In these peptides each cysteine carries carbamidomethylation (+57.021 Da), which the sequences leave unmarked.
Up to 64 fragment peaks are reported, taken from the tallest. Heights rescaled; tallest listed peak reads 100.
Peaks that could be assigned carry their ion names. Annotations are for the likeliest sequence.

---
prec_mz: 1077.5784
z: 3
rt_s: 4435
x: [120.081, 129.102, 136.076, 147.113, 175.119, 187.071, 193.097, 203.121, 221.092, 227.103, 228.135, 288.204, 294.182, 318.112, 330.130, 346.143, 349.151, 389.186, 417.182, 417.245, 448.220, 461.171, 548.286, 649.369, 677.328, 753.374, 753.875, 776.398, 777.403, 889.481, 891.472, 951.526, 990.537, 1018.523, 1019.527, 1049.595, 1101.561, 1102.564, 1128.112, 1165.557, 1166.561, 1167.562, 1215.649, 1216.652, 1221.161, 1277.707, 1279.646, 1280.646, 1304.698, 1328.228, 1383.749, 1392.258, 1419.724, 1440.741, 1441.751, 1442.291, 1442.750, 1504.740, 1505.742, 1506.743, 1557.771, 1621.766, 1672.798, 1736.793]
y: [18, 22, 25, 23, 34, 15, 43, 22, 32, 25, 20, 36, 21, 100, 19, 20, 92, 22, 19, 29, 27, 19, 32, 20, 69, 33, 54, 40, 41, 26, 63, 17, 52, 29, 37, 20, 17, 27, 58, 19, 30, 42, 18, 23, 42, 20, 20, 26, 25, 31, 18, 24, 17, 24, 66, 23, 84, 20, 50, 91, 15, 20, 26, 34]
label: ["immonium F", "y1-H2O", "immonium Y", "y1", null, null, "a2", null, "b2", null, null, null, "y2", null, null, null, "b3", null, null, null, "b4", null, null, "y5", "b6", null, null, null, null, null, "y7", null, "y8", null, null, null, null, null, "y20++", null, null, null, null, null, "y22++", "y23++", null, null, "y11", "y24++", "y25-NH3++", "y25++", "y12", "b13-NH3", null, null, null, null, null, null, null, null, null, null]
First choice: GYQVQTLSVPDRIAGILDSNIVNQNQLFK 99%
Modified residues: none
Elemental formula: C143H232N40O45
Theoretical neutral mass: 3229.7095 Da
Mass error: +1.2 ppm
Share of listed intensity explained: 36%
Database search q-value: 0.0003
Measured neutral mass: 3229.713 Da
Probably co-isolated: ADMVDDPELM(ox)ELVEMEIR/2 at m/z 1075.99, with 175.119 is y1, 187.071 is b2, 288.204 is y2, 318.112 is b3, 417.182 is b4, 417.245 is y3, 548.286 is y4, 776.398 is y6, 889.481 is y7, 1018.523 is y8, 1165.557 is y9, 1504.740 is y12

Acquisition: Digestion enzyme: trypsin. The peptide ions were fragmented by HCD; the mass spectrometer was Orbitrap Exploris 480.